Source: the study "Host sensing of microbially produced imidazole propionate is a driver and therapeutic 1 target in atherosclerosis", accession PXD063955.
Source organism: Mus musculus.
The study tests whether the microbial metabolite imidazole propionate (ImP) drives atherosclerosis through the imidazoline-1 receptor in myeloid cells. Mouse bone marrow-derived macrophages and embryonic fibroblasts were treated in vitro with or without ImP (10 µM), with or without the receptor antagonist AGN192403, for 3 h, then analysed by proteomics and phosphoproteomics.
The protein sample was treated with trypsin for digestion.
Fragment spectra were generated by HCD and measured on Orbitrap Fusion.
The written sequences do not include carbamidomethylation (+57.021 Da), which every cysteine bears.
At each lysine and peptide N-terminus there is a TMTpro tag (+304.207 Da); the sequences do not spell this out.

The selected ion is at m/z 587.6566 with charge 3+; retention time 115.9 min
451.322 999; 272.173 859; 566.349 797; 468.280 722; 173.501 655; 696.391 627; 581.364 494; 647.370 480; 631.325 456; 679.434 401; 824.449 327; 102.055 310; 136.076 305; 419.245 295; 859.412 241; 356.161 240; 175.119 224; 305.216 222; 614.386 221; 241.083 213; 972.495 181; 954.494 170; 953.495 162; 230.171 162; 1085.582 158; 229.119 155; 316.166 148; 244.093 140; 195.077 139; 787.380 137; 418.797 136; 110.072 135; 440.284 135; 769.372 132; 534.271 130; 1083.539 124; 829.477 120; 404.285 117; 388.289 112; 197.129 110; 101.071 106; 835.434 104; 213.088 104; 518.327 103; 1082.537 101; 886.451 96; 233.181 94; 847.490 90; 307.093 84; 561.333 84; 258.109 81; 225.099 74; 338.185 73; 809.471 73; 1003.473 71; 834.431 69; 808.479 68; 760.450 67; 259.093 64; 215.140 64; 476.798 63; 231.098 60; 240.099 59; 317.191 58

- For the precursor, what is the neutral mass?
  1759.948 Da, i.e. (m/z − 1.00728) × 3.

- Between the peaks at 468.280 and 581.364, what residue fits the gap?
  gap=113.084; residue=leucine or isoleucine (L/I); residue mass=113.084

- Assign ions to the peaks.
  Imm-Q at 101.071, Imm-E at 102.055, Imm-Y at 136.076, cleaved tag at 305.216, a1 at 440.284, y1 at 451.322, b1 at 468.280, y2 at 566.349, b2 at 581.364, y3 at 679.434, b3 at 696.391, y4 at 808.479, b4 at 824.449, b5 at 953.495, b5 M+1 at 954.494, b6 at 1082.537, b6 M+1 at 1083.539

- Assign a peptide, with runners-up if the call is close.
    YIDQEELN(deam)K | 99%

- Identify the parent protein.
  Heat shock protein HSP 90-alpha (Hsp90aa1, P07901), residues 285 to 293 (not unique: other genes encoding it, 1).

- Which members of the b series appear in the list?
  b1, b2, b3, b4, b5 and b6.

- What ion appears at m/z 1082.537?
  Assignment for m/z 1082.537: b6, i.e. the first 6 residues (YIDQEE), charge 1+.